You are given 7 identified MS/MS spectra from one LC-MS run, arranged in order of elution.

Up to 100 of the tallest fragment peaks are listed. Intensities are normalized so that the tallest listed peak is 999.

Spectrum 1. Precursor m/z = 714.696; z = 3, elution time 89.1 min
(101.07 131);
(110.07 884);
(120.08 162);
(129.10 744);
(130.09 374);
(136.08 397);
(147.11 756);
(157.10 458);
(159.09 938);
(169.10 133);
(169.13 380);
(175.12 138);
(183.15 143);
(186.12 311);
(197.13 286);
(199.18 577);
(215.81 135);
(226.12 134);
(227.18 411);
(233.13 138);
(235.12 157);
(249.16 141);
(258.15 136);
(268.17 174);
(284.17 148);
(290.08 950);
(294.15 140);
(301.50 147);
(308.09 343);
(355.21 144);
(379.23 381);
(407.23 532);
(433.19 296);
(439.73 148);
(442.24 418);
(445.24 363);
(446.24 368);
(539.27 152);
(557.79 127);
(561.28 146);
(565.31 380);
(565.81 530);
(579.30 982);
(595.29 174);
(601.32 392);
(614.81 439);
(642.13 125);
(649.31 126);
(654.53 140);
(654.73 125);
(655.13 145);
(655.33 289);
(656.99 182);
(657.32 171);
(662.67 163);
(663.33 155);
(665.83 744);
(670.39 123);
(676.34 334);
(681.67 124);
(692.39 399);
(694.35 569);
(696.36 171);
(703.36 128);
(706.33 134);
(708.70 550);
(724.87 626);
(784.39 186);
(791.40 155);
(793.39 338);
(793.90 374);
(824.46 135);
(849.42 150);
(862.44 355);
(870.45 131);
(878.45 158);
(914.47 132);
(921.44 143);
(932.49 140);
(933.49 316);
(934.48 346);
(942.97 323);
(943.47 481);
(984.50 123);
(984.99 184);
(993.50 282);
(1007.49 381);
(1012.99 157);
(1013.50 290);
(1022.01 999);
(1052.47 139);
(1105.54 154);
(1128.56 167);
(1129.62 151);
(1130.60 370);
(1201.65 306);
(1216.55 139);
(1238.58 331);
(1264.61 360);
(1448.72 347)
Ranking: {"VGTGLEHPIGSSEWLHSAHK": "99%"}
Protein: Serine/threonine-protein kinase SMG1 (SMG1, E1BW33)
Location: 3359-3378
Stretches of unproven order: L5-E6, G10-S12
Explained peaks: imm(H) (110.07) | a2 (129.10) | y1-NH3 (130.09) | y1 (147.11) | b2 (157.10) | imm(W) (159.09) | internal HP (235.12) | b3 (258.15) | internal PIG (268.17) | y2 (284.17) | y3 (355.21) | internal HSAH (433.19) | y7++ (439.73) | y4 (442.24) | b6-H2O (539.27) | y5-H2O (561.28) | y5 (579.30) | y18+++ (662.67) | y12++ (676.34) | y19+++ (681.67) | y6 (692.39) | b7 (694.35) | parent-H2O+++ (708.70) | y13++ (724.87) | y14-H2O++ (784.39) | b8 (791.40) | y14++ (793.39) | y14++ M+1 (793.90) | y7 (878.45) | y16++ (914.47) | y17++ (942.97) | y17++ M+1 (943.47) | y18-H2O++ (984.50) | y18-NH3++ (984.99) | y18++ (993.50) | y8 (1007.49) | y19-H2O++ (1012.99) | y19-NH3++ (1013.50) | y19++ (1022.01) | y11 (1238.58) | b13 (1264.61) | y13 (1448.72)

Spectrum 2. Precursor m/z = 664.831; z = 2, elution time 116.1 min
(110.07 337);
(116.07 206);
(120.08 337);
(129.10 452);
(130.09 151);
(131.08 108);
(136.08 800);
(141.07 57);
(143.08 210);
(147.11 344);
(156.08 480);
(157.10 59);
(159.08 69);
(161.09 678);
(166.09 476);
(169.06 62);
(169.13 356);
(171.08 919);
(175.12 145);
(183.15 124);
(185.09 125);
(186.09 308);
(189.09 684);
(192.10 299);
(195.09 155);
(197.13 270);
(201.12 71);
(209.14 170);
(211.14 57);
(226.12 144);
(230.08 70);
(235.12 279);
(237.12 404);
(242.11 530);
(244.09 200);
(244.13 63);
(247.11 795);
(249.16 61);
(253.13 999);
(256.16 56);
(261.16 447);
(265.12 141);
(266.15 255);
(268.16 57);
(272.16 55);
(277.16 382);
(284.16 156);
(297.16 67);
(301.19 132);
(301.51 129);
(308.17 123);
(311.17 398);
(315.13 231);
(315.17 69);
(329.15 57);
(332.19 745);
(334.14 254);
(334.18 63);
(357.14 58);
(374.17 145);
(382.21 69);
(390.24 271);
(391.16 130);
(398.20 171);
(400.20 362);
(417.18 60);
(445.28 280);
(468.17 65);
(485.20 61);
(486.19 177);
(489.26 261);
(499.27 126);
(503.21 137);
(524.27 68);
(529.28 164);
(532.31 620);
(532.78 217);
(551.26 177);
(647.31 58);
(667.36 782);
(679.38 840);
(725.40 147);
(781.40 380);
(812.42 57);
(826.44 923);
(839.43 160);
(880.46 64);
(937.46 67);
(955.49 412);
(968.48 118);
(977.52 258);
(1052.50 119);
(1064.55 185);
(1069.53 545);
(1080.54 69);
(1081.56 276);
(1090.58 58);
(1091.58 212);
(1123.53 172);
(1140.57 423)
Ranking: {"TSANEFFSIANK": "90%"}
Protein: Nucleolar protein 7 (NOL7, A0A8V0Y1T2)
Location: 177-188
Stretches of unproven order: T1-S2
Explained peaks: imm(F) (120.08) | y1-H2O (129.10) | y1-NH3 (130.09) | y1 (147.11) | a2 (161.09) | b2-H2O (171.08) | b2 (189.09) | b3-H2O (242.11) | y2-NH3 (244.13) | y2 (261.16) | internal SIA (272.16) | internal ANE (315.13) | y3-NH3 (315.17) | y3 (332.19) | b4-NH3 (357.14) | b4 (374.17) | internal NEF (391.16) | y4 (445.28) | b5-H2O (485.20) | b5-NH3 (486.19) | b5 (503.21) | y5 (532.31) | y6 (679.38) | y7 (826.44) | y8 (955.49) | y9 (1069.53) | y10-NH3 (1123.53) | y10 (1140.57)

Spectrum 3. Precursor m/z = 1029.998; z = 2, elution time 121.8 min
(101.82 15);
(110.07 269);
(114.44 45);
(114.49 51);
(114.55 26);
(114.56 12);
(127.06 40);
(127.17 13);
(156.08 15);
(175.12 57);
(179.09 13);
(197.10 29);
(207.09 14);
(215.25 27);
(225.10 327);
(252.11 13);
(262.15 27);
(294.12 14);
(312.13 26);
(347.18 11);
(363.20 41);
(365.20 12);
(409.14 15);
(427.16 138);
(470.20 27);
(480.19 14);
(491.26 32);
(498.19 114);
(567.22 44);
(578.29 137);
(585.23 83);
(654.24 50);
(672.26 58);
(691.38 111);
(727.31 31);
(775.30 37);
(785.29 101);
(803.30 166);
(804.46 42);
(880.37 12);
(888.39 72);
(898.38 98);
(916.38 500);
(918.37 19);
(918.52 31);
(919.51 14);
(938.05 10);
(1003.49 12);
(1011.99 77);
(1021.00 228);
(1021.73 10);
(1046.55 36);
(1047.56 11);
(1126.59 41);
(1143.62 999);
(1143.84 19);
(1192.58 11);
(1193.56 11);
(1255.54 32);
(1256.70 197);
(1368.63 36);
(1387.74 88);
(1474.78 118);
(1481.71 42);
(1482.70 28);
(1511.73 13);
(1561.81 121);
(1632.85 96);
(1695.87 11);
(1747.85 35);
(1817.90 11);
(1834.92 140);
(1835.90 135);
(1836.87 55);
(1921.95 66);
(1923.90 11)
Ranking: {"HSSDASSMLPQNILSQTSR": "99%"}
Protein: WW domain-containing adapter protein with coiled-coil (WAC, A0A8V0XFA4)
Location: 211-229
Stretches of unproven order: Q11-N12
Explained peaks: imm(H) (110.07) | y1 (175.12) | a2 (197.10) | b2-H2O (207.09) | b2 (225.10) | y2 (262.15) | b3-H2O (294.12) | b3 (312.13) | y3 (363.20) | b4-H2O (409.14) | b4 (427.16) | a5 (470.20) | b5-H2O (480.19) | y4 (491.26) | b5 (498.19) | b6-H2O (567.22) | y5 (578.29) | b6 (585.23) | b7-H2O (654.24) | b7 (672.26) | y6 (691.38) | a8 (775.30) | b8-H2O (785.29) | b8 (803.30) | y7 (804.46) | a9 (888.39) | b9-H2O (898.38) | b9 (916.38) | parent-H2O++ (1021.00) | y9 (1046.55) | y10-NH3 (1126.59) | y10 (1143.62) | b12 (1255.54) | y11 (1256.70) | b13 (1368.63) | y12 (1387.74) | y13 (1474.78) | b14 (1481.71) | y14 (1561.81) | y15 (1632.85) | y16 (1747.85) | y17-NH3 (1817.90) | y17 (1834.92) | y18 (1921.95)

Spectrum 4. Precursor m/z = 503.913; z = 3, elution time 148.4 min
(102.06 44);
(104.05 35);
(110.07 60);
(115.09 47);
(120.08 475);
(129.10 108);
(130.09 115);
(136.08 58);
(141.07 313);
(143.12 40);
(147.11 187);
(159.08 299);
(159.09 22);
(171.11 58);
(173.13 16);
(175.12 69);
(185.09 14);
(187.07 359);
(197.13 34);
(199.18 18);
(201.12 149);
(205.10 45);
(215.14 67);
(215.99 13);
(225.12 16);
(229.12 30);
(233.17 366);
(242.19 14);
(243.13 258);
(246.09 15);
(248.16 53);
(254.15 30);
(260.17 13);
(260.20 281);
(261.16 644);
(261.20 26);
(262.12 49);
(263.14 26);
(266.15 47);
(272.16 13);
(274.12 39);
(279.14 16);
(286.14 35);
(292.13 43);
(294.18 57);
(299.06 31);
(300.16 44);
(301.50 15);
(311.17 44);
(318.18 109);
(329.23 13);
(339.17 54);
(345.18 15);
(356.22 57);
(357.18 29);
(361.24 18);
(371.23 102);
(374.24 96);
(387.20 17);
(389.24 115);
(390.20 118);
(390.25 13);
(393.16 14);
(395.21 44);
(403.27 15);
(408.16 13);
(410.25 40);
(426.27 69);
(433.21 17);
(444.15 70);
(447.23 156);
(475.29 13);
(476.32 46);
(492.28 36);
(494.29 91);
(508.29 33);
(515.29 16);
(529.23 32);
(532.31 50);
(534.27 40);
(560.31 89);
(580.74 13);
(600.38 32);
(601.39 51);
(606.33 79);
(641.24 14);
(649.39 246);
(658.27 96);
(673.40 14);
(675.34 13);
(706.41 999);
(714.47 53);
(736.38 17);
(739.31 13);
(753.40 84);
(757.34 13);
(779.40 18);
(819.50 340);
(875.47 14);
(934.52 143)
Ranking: {"SPNTEEVFNMLTK": "90%"}
Protein: Transcription elongation factor SPT6 (SUPT6H, A0A8V1AIS5)
Location: 1155-1167
Stretches of unproven order: S1-P2, N3-E5
Explained peaks: imm(E) (102.06) | imm(M) (104.05) | imm(F) (120.08) | y1-H2O (129.10) | y1-NH3 (130.09) | y1 (147.11) | b2 (185.09) | y2 (248.16) | y3 (361.24) | y4 (492.28) | b5 (529.23) | y5 (606.33) | b6-NH3 (641.24) | b6 (658.27) | y6-NH3 (736.38) | y6 (753.40) | b7 (757.34)

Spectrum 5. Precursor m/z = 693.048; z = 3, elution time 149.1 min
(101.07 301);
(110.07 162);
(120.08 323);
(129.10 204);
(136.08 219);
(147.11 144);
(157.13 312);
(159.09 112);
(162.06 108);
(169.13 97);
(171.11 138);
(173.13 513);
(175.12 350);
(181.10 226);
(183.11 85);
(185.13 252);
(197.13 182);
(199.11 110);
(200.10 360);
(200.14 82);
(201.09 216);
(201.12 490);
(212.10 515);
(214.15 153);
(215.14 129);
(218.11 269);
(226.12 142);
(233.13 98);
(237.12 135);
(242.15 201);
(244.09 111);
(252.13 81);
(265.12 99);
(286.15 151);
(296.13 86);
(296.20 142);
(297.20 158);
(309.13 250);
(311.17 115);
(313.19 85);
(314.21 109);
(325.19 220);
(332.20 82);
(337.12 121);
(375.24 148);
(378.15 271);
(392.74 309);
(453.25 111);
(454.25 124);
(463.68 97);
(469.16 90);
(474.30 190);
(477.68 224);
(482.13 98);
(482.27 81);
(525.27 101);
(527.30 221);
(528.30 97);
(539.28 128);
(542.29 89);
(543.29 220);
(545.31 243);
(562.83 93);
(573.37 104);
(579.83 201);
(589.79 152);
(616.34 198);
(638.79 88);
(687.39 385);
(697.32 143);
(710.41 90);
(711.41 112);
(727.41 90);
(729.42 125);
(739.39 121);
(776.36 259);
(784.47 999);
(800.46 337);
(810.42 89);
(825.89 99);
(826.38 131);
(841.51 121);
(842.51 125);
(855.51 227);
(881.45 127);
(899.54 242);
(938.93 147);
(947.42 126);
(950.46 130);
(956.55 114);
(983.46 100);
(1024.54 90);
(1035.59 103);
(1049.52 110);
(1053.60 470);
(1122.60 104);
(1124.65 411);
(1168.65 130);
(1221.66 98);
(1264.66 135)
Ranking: {"SLLGDGPVVADPTAPNVVVTR": "99%"}
Protein: Rho GDP dissociation inhibitor beta (ARHGDIB, F1NLT8)
Location: 50-70
Stretches of unproven order: S1-L2, G4-V8, V9-D11, P15-N16, V19-T20
Explained peaks: a2 (173.13) | y1 (175.12) | b2-H2O (183.11) | b2 (201.12) | b3-H2O (296.20) | internal PNV (311.17) | internal NVV (313.19) | b3 (314.21) | y3 (375.24) | y7++ (392.74) | y4 (474.30) | b6-H2O (525.27) | y10++ (527.30) | y5 (573.37) | y14-H2O++ (710.41) | a8 (711.41) | b8 (739.39) | y7 (784.47) | y8 (855.51) | y9 (956.55) | b11 (1024.54) | y10-H2O (1035.59) | y10 (1053.60) | y12-H2O (1221.66)

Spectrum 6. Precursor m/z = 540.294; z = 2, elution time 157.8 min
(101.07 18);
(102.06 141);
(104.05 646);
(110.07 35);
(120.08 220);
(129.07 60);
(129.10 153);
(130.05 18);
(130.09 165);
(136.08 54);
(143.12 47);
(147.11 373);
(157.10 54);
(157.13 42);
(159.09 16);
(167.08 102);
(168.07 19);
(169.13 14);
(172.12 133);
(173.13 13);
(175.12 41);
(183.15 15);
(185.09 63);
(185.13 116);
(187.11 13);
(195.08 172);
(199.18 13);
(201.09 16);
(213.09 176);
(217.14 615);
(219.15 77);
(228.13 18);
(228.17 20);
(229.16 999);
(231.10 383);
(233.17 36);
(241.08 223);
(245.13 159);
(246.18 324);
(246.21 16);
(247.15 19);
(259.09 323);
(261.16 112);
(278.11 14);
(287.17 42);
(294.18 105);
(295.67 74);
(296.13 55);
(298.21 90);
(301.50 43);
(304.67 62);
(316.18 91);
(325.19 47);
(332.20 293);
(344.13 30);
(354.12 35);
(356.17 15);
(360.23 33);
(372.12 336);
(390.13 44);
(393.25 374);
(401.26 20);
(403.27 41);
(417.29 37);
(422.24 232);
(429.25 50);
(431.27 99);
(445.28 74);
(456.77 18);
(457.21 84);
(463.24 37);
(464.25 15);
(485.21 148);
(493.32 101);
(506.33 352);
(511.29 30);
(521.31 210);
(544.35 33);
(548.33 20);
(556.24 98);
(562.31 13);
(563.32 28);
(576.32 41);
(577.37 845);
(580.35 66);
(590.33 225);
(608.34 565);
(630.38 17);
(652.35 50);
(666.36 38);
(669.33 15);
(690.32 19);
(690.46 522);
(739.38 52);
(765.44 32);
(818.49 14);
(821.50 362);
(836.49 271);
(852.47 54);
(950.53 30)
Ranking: {"EEMLALFVK": "99%"}
Protein: GRB10 interacting GYF protein 2 (GIGYF2, A0A8V0ZQ70)
Location: 46-54
Stretches of unproven order: none
Explained peaks: a1 (102.06) | imm(M) (104.05) | imm(F) (120.08) | y1-H2O (129.10) | y1-NH3 (130.09) | y1 (147.11) | internal LA-CO (157.13) | internal LA (185.13) | internal ML-CO (217.14) | internal FV-CO (219.15) | y2-H2O (228.17) | y2-NH3 (229.16) | a2 (231.10) | internal LF-CO (233.17) | b2-H2O (241.08) | internal ML (245.13) | y2 (246.18) | internal FV (247.15) | b2 (259.09) | internal LF (261.16) | internal LAL (298.21) | internal ALF (332.20) | internal LFV (360.23) | b3-H2O (372.12) | b3 (390.13) | y3 (393.25) | internal MLAL (429.25) | internal ALFV (431.27) | internal LALF (445.28) | b4-H2O (485.21) | y4 (506.33) | b5-H2O (556.24) | y5 (577.37) | b6-H2O (669.33) | y6 (690.46) | y7 (821.50) | y8 (950.53)

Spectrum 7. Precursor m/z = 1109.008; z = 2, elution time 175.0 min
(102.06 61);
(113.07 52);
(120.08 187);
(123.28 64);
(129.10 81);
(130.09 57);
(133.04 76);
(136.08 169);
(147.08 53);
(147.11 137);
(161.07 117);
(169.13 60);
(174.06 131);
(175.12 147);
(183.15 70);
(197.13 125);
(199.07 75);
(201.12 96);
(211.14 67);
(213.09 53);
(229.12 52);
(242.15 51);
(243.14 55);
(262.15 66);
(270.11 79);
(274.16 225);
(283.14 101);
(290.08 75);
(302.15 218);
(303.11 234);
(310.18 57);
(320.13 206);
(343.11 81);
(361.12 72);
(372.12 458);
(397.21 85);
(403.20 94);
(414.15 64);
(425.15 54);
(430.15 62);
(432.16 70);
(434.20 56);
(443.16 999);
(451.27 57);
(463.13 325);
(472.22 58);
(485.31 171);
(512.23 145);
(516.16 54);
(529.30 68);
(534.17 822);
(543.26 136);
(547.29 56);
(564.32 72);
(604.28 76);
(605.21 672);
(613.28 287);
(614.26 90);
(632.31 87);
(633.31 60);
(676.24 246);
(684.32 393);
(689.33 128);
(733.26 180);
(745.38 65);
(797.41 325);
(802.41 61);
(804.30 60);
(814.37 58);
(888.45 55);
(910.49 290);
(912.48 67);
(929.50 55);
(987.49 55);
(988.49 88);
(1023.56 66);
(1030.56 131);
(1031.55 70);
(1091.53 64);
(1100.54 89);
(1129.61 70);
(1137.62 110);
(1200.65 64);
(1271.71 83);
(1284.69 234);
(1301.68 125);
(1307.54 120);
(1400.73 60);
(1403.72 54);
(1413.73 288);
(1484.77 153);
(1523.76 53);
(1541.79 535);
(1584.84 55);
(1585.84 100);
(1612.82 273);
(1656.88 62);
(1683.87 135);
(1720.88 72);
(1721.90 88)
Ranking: {"[Acetyl]-MEC[Carbamidomethyl]AAAGAEFNILLATDSYK": "99%"}
Stretches of unproven order: E2-C3
Explained peaks: imm(E) (102.06) | imm(F) (120.08) | y1-H2O (129.10) | y1-NH3 (130.09) | imm(C(cam)) (133.04) | imm(Y) (136.08) | y1 (147.11) | b1 (174.06) | internal EC[Carbamidomethyl] (290.08) | y2 (310.18) | internal EC[Carbamidomethyl]A-H2O (343.11) | internal EC[Carbamidomethyl]A (361.12) | y3 (397.21) | internal EC[Carbamidomethyl]AA (432.16) | b3 (463.13) | y4 (512.23) | b4-H2O (516.16) | b4 (534.17) | b5 (605.21) | y5 (613.28) | b6 (676.24) | y6 (684.32) | b7 (733.26) | y7 (797.41) | b8 (804.30) | y8 (910.49) | y9 (1023.56) | y10 (1137.62) | y11 (1284.69) | b12 (1307.54) | y12 (1413.73) | y13 (1484.77) | y14 (1541.79) | y15 (1612.82) | y16 (1683.87)

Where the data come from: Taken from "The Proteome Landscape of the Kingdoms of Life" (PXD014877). The sample: organism: Gallus gallus; fraction: high-pH fraction 7. The proteins had been digested by trypsin. Run on Q Exactive, fragmented with HCD.